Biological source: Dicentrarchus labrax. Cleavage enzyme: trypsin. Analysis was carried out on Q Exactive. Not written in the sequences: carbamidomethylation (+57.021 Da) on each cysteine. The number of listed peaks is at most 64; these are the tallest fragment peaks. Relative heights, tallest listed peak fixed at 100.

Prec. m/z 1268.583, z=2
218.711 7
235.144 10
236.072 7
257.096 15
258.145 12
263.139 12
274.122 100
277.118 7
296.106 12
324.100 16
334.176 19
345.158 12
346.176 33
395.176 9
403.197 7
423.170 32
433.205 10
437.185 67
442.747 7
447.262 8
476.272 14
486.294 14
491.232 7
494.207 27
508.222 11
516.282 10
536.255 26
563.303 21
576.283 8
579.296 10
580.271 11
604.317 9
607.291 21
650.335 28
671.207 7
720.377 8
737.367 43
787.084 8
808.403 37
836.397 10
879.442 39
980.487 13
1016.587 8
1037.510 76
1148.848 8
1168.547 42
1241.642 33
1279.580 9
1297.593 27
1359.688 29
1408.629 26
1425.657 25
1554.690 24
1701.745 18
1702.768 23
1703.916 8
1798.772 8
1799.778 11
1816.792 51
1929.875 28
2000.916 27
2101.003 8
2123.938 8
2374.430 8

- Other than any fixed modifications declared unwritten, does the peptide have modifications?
  None.

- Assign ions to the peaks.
  internal YV-CO (235.144), y2-H2O+ (258.145), internal YV (263.139), b2+ (274.122), internal FE (277.118), internal CY-CO (296.106), internal CY (324.100), internal YVA (334.176), internal CYV (423.170), b3+ (437.185), internal YVAL (447.262), y4+ (476.272), internal CYVA (494.207), b4+ (536.255), y5+ (563.303), a5+ (579.296), b5+ (607.291), y6+ (650.335), b6+ (720.377), y7+ (737.367), y8+ (808.403), y9+ (879.442), y10+ (980.487), y11+ (1037.510), y12+ (1168.547), y13-H2O+ (1279.580), y13+ (1297.593), y14-NH3+ (1408.629), y14+ (1425.657), y15+ (1554.690), y17-H2O+ (1798.772), y17-H2O+ isotope (1799.778), y17+ (1816.792), y18+ (1929.875), y19+ (2000.916)

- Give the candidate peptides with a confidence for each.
  - LCYVALDFEQEMGTAASSSSLEK [0.99]